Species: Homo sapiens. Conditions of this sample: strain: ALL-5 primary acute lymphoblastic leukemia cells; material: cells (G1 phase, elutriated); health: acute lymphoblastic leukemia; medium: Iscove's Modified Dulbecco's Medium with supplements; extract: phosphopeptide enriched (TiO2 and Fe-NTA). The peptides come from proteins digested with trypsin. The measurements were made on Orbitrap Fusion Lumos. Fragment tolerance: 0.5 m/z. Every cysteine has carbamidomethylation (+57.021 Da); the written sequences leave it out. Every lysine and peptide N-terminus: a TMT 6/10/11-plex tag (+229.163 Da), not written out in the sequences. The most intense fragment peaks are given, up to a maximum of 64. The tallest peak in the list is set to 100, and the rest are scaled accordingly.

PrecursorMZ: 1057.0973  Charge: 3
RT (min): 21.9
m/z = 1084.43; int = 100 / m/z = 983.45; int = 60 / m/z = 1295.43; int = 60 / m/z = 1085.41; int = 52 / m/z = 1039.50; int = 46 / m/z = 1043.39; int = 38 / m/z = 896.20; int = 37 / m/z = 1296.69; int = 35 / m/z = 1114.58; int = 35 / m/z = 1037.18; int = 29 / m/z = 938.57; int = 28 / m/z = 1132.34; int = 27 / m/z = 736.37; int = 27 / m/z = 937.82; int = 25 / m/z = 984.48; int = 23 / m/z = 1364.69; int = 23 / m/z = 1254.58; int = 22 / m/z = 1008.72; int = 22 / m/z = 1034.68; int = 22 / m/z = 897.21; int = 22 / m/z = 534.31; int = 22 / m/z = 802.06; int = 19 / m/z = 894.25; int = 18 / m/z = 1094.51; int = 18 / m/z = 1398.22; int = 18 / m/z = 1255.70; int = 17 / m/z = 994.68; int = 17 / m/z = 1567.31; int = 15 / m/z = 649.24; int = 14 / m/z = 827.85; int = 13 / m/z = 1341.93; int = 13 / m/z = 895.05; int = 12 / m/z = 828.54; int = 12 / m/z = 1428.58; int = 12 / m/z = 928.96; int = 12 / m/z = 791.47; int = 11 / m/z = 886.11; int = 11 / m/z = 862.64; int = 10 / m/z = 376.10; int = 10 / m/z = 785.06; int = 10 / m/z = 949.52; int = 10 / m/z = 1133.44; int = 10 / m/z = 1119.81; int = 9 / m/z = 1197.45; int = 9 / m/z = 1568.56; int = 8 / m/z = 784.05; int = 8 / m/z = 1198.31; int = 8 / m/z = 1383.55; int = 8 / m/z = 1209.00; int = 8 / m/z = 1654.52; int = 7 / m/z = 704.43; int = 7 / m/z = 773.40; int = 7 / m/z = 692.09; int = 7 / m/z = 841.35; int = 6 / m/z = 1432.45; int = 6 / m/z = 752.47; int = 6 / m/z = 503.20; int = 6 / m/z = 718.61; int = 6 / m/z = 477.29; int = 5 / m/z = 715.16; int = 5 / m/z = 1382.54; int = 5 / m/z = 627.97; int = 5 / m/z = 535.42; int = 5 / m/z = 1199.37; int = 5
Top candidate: ASDS[Phospho]M[Oxidation]DSLYSGQSSSSGITSCSDGTSNR
Estimated confidence: 50%
Also possible: ASDSM[Oxidation]DS[Phospho]LYSGQSSSSGITSCSDGTSNR (30%); AS[Phospho]DSM[Oxidation]DSLYSGQSSSSGITSCSDGTSNR (15%)
Too few site-determining ions to place the modification firmly.
Organism: Homo sapiens
Annotated peaks under the best match:
m/z = 1084.43; int = 100; annotation = y10 / m/z = 983.45; int = 60; annotation = y9 / m/z = 1295.43; int = 60; annotation = b9 / m/z = 1085.41; int = 52; annotation = y10+i / m/z = 1039.50; int = 46; annotation = ? / m/z = 1043.39; int = 38; annotation = b18^2 / m/z = 896.20; int = 37; annotation = y8 / m/z = 1296.69; int = 35; annotation = ? / m/z = 1114.58; int = 35; annotation = ? / m/z = 1037.18; int = 29; annotation = ? / m/z = 938.57; int = 28; annotation = ? / m/z = 1132.34; int = 27; annotation = b8 / m/z = 736.37; int = 27; annotation = y7 / m/z = 937.82; int = 25; annotation = y19^2 or b17-H3PO4^2 / m/z = 984.48; int = 23; annotation = y9+i / m/z = 1364.69; int = 23; annotation = ? / m/z = 1254.58; int = 22; annotation = y12 / m/z = 1008.72; int = 22; annotation = ? / m/z = 1034.68; int = 22; annotation = b18-H2O^2 / m/z = 897.21; int = 22; annotation = y8+i / m/z = 534.31; int = 22; annotation = y5 / m/z = 802.06; int = 19; annotation = y16^2 / m/z = 894.25; int = 18; annotation = y18^2 / m/z = 1094.51; int = 18; annotation = ? / m/z = 1398.22; int = 18; annotation = ? / m/z = 1255.70; int = 17; annotation = y12+i / m/z = 994.68; int = 17; annotation = b18-H3PO4^2 / m/z = 1567.31; int = 15; annotation = ? / m/z = 649.24; int = 14; annotation = y6 / m/z = 827.85; int = 13; annotation = b13^2 / m/z = 1341.93; int = 13; annotation = ? / m/z = 895.05; int = 12; annotation = ? / m/z = 828.54; int = 12; annotation = ? / m/z = 1428.58; int = 12; annotation = y14 / m/z = 928.96; int = 12; annotation = y19-H2O^2 / m/z = 791.47; int = 11; annotation = ? / m/z = 886.11; int = 11; annotation = ? / m/z = 862.64; int = 10; annotation = b14-H2O^2 / m/z = 376.10; int = 10; annotation = y3 / m/z = 785.06; int = 10; annotation = ? / m/z = 949.52; int = 10; annotation = b16-H2O^2 / m/z = 1133.44; int = 10; annotation = b8+i / m/z = 1119.81; int = 9; annotation = y22^2 / m/z = 1197.45; int = 9; annotation = y11 or b9-H3PO4 / m/z = 1568.56; int = 8; annotation = ? / m/z = 784.05; int = 8; annotation = ? / m/z = 1198.31; int = 8; annotation = ? / m/z = 1383.55; int = 8; annotation = ? / m/z = 1209.00; int = 8; annotation = ? / m/z = 1654.52; int = 7; annotation = b13 / m/z = 704.43; int = 7; annotation = ? / m/z = 773.40; int = 7; annotation = ? / m/z = 692.09; int = 7; annotation = ? / m/z = 841.35; int = 6; annotation = ? / m/z = 1432.45; int = 6; annotation = ? / m/z = 752.47; int = 6; annotation = ? / m/z = 503.20; int = 6; annotation = b3 / m/z = 718.61; int = 6; annotation = ? / m/z = 477.29; int = 5; annotation = y4 / m/z = 715.16; int = 5; annotation = y14^2 / m/z = 1382.54; int = 5; annotation = b10 / m/z = 627.97; int = 5; annotation = y12^2 / m/z = 535.42; int = 5; annotation = y5+i / m/z = 1199.37; int = 5; annotation = ?